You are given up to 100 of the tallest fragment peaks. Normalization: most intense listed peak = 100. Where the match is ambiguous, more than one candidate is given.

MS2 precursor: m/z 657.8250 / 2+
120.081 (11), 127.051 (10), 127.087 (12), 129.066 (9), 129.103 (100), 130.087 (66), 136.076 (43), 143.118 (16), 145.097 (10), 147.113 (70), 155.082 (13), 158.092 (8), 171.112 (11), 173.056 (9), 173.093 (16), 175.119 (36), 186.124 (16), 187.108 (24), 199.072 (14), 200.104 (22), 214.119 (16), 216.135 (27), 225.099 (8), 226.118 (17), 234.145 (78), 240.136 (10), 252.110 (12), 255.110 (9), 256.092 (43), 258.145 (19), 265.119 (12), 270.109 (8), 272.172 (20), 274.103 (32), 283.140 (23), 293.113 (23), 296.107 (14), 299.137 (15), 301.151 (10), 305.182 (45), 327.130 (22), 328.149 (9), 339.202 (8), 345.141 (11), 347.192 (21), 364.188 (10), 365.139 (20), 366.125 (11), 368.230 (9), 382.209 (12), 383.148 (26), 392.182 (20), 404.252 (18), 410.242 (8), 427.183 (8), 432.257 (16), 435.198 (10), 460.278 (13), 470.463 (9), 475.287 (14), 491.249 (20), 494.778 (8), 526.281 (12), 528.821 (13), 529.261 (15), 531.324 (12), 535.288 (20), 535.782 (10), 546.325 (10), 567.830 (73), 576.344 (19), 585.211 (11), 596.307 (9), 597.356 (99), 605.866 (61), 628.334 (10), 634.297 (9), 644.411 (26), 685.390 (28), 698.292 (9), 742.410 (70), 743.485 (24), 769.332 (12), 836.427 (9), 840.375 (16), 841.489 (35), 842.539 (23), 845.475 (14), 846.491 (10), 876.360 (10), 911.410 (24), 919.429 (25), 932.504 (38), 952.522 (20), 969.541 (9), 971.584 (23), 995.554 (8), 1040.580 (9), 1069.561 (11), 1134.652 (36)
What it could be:
1. MNHSDLAAAVASK (0.99)
Mods: none | Elemental formula: C54H91N17O19S | Calculated mass: 1313.6398 Da | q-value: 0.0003
Marked peaks: 147.113 y1 +K, 234.145 y2 +S, 305.182 y3 +A, 404.252 y4 +V, 475.287 y5 +A, 546.325 y6 +A, 845.475 y9 +DLA, 932.504 y10 +S, 1069.561 y11 +H, 535.288 y11²⁺, 383.148 b3 +MNH, 585.211 b5 +SD, 698.292 b6 +L, 769.332 b7 +A, 840.375 b8 +A, 911.410 b9 +A, 129.103 y1-H2O, 130.087 y1-NH3, 216.135 y2-H2O, 526.281 y11-H2O²⁺, 365.139 b3-H2O, 366.125 b3-NH3, 214.119 internal-AAA, 240.136 internal-VAS-H2O, 258.145 internal-VAS

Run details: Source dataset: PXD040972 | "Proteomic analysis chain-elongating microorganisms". Recorded for this sample: organism: Clostridium kluyveri-dominated enrichment culture; material: cell pellet; medium: mineral medium. Proteolysis: trypsin. Instrument: Q Exactive, HCD.